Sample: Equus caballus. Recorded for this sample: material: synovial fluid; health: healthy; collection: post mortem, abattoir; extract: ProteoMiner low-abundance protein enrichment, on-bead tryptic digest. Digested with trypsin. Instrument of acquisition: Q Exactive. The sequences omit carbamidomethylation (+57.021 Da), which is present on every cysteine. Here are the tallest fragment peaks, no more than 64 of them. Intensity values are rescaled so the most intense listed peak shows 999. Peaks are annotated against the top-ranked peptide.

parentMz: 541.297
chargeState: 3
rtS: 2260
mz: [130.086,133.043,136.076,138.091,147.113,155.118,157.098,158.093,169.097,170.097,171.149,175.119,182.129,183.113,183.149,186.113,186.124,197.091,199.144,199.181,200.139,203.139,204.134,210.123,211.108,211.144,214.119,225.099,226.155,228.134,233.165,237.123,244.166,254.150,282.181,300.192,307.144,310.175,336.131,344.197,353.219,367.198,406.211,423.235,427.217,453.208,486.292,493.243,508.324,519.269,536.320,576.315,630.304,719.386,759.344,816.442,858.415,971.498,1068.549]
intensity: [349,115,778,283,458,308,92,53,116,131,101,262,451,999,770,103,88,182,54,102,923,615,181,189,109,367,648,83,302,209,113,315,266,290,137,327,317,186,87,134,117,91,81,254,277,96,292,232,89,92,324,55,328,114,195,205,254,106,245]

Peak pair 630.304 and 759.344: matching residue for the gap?
The residue matching the gap of 129.040 is glutamate (E), residue mass 129.043.

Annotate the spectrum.
m/z 130.086: y1-17
m/z 133.043: immonium C(cam)
m/z 147.113: y1
m/z 200.139: a2
m/z 210.123: b2-18
m/z 211.108: b2-17
m/z 228.134: b2
m/z 307.144: y2
m/z 310.175: b3-17
m/z 406.211: y3
m/z 423.235: b4-18
m/z 453.208: int VEHS
m/z 493.243: y4
m/z 536.320: b5-18
m/z 576.315: int PIVEH
m/z 630.304: y5
m/z 759.344: y6
m/z 858.415: y7
m/z 971.498: y8
m/z 1068.549: y9

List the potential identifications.
  QVVNLPIVEHSVCK (prob. 99%)